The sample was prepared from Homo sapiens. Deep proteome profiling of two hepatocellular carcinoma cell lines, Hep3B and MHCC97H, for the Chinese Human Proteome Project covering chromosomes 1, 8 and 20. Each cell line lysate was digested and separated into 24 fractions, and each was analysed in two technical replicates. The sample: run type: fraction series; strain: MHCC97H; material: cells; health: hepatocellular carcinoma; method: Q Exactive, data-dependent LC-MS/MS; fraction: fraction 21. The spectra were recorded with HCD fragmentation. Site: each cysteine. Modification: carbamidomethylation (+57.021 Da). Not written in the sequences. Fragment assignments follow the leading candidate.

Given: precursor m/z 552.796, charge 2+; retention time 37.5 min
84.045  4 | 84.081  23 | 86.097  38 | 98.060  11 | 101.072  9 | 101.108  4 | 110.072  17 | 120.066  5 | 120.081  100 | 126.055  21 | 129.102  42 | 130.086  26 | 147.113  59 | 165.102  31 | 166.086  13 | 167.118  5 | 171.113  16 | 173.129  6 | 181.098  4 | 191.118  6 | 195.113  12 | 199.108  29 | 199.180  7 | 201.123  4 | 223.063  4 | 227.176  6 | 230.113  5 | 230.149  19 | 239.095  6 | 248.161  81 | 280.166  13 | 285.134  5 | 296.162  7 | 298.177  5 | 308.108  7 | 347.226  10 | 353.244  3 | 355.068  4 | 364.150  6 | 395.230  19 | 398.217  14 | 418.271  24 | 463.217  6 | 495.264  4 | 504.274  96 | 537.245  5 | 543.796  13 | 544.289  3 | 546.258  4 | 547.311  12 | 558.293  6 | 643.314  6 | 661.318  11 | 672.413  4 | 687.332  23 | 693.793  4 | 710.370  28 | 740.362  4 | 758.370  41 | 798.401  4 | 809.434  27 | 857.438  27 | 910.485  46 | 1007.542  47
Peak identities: 84.045 imm E-H2O | 84.081 imm K-NH3 | 101.108 imm K | 129.102 y_1-H2O | 130.086 y_1-NH3 | 147.113 y_1 | 167.118 a_2 | 171.113 AV internal | 173.129 TV-CO internal | 181.098 PT-H2O internal | 195.113 b_2 | 199.108 PT internal | 201.123 TV internal | 230.149 y_2-H2O | 248.161 y_2 | 280.166 PTV-H2O internal | 296.162 b_3 | 298.177 PTV internal | 347.226 y_3 | 364.150 YEA internal | 395.230 b_4 | 418.271 y_4 | 463.217 VYEA internal | 495.264 y_9-H2O^2 | 504.274 y_9^2 | 543.796 parent-H2O^2 | 544.289 parent-NH3^2 | 547.311 y_5 | 558.293 b_5 | 661.318 PTVYEA internal | 687.332 b_6 | 710.370 y_6 | 740.362 b_7-H2O | 758.370 b_7 | 809.434 y_7 | 857.438 b_8 | 910.485 y_8 | 1007.542 y_9
First choice: PPTVYEAVTK - highly likely, 90%
Modified residues: none
Formula: C51H81N11O16
Calculated mass: 1103.5863 Da
Intensity explained: 71%
Protein match: Glucose-6-phosphate 1-dehydrogenase (G6PD, P11413)
Position in protein: 143-152
Neutral mass: 1103.577 Da